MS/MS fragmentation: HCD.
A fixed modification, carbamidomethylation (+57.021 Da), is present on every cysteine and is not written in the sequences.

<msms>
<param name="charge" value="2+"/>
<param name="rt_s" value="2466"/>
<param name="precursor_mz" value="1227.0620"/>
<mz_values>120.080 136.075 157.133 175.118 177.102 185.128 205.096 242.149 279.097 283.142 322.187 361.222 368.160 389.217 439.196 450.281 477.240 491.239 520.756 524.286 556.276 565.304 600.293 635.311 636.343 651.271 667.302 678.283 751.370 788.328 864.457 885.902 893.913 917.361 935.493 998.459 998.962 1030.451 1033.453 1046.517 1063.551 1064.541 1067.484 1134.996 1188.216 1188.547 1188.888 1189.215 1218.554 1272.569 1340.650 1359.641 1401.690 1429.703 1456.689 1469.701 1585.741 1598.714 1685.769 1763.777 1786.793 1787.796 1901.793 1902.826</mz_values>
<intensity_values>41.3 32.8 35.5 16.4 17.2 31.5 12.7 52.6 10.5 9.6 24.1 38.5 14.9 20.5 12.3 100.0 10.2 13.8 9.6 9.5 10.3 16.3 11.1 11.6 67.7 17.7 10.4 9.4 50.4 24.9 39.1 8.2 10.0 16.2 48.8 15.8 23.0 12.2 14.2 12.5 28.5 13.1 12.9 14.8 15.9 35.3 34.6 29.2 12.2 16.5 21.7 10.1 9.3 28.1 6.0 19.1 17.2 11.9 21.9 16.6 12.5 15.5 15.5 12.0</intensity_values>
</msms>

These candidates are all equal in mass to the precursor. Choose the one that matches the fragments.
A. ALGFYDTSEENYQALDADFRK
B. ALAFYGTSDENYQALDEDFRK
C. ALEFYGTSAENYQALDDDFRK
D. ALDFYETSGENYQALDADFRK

Option: A; peptide: ALGFYDTSEENYQALDADFRK.

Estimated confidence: almost certain, 99%
Ions assigned: [(120.080, "F immonium"), (136.075, "Y immonium"), (157.133, "a2"), (177.102, "int GF-CO"), (185.128, "b2"), (205.096, "int GF"), (242.149, "b3"), (279.097, "int YD"), (361.222, "a4"), (368.160, "int GFY"), (389.217, "b4"), (450.281, "y3"), (565.304, "y4"), (636.343, "y5"), (667.302, "b6"), (751.370, "y6"), (864.457, "y7"), (893.913, "y15^2+"), (935.493, "y8"), (1046.517, "y9-NH3"), (1063.551, "y9"), (1134.996, "y19^2+"), (1218.554, "prec-NH3^2+"), (1340.650, "y11"), (1469.701, "y12"), (1598.714, "y13"), (1685.769, "y14"), (1786.793, "y15"), (1787.796, "y15 iso1")]